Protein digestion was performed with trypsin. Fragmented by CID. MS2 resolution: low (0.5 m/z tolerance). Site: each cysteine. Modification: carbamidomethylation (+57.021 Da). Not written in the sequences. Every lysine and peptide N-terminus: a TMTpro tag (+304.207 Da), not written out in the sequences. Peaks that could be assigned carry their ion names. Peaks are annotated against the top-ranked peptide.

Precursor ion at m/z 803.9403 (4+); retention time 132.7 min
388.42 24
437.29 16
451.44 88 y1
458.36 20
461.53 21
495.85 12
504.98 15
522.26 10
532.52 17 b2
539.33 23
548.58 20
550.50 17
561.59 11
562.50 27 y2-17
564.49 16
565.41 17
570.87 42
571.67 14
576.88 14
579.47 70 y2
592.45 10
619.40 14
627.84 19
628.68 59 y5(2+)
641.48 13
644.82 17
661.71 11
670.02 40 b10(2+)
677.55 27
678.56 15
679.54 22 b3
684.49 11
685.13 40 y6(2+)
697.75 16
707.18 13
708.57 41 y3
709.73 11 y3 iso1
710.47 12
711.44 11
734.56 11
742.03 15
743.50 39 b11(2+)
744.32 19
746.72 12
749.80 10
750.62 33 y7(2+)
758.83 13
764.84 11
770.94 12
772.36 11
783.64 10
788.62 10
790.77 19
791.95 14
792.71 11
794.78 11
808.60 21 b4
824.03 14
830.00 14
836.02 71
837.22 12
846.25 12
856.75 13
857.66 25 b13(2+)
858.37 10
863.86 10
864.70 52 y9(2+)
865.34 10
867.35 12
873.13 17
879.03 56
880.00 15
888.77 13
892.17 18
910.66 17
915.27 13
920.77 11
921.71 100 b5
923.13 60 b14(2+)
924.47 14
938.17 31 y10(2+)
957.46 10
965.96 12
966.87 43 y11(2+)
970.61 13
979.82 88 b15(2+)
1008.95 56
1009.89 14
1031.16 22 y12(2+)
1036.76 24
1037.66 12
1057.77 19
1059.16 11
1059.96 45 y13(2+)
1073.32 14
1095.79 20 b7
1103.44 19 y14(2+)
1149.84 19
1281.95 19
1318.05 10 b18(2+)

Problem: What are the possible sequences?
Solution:
1) QVFEISSGEGFLDMIDKEQK (99%)

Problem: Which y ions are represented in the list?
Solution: y1, y2, y3, y5, y6, y7, y9, y10, y11, y12, y13 and y14.

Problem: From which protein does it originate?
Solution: Phosducin-like protein (PDCL, Q13371), residues 160 to 179.

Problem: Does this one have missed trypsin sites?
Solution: Cleavage was missed after K17, for a total of 1.

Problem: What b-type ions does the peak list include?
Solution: b2, b3, b4, b5, b7, b10, b11, b13, b14, b15 and b18.